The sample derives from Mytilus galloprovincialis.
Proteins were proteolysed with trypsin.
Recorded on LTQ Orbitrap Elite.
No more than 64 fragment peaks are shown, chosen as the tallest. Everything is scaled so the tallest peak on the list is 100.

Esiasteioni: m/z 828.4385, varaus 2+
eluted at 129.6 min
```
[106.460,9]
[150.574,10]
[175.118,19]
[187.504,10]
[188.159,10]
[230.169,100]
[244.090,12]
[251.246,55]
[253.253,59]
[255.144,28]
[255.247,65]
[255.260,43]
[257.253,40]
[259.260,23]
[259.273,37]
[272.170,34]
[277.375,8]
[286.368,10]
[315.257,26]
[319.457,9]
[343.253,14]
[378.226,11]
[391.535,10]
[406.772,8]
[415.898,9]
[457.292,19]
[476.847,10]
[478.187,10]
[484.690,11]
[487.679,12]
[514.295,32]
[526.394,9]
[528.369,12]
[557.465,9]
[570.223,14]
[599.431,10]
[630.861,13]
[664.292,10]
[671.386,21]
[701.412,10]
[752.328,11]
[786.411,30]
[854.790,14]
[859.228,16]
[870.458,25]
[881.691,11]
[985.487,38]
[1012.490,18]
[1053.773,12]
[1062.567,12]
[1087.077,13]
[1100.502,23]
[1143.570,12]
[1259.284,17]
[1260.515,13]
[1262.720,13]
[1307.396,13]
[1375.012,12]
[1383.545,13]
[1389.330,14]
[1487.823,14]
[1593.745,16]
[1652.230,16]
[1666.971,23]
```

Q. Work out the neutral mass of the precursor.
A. The value is 1654.862 Da, the product of (m/z − 1.00728) and 2.

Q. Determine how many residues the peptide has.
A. 12 residues.

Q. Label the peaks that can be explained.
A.
  175.12 y1
  272.17 y2
  514.30 y4
  870.46 y7
  985.49 y8
  1100.50 y9
  343.25 b1
  457.29 b2
  671.39 b4
  786.41 b5
  255.14 y2-NH3
  315.26 a1
  528.37 a3
  230.17 cleaved tag

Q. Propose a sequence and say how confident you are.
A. {"(+229.16)-INVN(+0.98)DLQDEIPR": "99%"}